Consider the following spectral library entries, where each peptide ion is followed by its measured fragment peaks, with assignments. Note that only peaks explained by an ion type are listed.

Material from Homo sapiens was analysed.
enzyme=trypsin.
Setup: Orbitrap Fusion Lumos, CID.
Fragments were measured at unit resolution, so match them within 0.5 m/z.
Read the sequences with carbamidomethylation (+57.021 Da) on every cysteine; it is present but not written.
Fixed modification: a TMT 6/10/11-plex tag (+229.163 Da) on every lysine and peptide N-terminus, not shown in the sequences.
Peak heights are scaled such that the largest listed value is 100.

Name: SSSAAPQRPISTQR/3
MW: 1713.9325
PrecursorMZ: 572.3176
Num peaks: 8
498.95 18 b8-H2O(2+)
507.93 68 b8(2+)
547.30 20 b9-H2O(2+)
556.69 49 b9(2+)
562.28 63 b4
633.34 85 b5
701.41 75 y6
771.11 100 b13(2+)
Confidence: very high, 99%

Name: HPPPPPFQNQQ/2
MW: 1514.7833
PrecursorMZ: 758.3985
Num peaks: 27
339.23 11 a1
367.21 70 b1
368.15 4 b1 M+1
372.11 2 y3-NH3
389.19 4 y3
464.23 7 b2
499.21 3 y4-H2O
517.24 3 y4
561.34 3 b3
564.23 11 b8(2+)
621.47 19 b9(2+)
658.30 5 b4
685.43 75 b10(2+)
727.43 6 a5
744.30 3 y6-NH3
749.87 34 precursor-H2O(2+)
858.52 15 y7
938.51 5 y8-NH3
955.44 22 y8
956.54 4 y8 M+1
999.62 14 b7
1052.65 12 y9
1127.70 17 b8
1132.73 16 y10-NH3
1149.81 100 y10
1241.61 8 b9
1242.54 2 b9 M+1
Confidence: very high, 99%

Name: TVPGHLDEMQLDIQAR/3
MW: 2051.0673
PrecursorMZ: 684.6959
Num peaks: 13
361.51 64 b5(2+)
430.24 28 b2
475.62 100 b7(2+)
487.29 34 y4
584.41 36 b4
602.26 37 y5
605.74 76 b9(2+)
715.42 28 y6
783.30 77 b12(2+)
812.36 86 y14(2+)
840.25 29 b13(2+)
843.47 42 y7
904.10 25 b14(2+)
Confidence: very high, 99%